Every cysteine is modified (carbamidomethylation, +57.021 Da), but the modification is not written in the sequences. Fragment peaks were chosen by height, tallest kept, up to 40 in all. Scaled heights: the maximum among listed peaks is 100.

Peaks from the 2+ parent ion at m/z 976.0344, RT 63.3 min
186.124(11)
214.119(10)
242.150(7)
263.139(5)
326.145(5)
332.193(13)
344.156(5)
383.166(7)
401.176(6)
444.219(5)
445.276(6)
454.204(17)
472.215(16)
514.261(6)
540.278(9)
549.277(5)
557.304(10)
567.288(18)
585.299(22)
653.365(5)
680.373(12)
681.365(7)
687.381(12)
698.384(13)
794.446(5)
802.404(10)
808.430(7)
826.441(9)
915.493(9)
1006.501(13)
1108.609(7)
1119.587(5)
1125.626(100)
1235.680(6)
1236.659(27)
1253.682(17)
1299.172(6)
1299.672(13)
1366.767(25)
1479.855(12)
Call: AGGSAGALLQPLLDNQIGQK (confidence 0.99)
Molecular formula: C84H143N25O28; Bond coverage: 11 of 19; Source protein: Proteasome subunit beta type (PSYICH_LOCUS8368, A0A9P0GCL9); Organism: Psylliodes chrysocephalus
Fragment ions: 242.150 int. LQ; 326.145 b5-H2O; 332.193 y3; 344.156 b5; 383.166 b6-H2O; 401.176 b6; 444.219 a7; 445.276 y4; 454.204 b7-H2O; 472.215 b7; 557.304 a8; 567.288 b8-H2O; 585.299 b8; 680.373 b9-H2O; 687.381 y6; 698.384 b9; 802.404 y7; 808.430 b10-H2O; 826.441 b10; 915.493 y8; 1108.609 y10-NH3; 1125.626 y10; 1235.680 y11-H2O; 1236.659 y11-NH3; 1253.682 y11; 1366.767 y12; 1479.855 y13

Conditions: Sample origin: Psylliodes chrysocephalus. Sample details: material: whole body, adult females (pool of 4). The protease here was trypsin. Instrument: Q Exactive, HCD.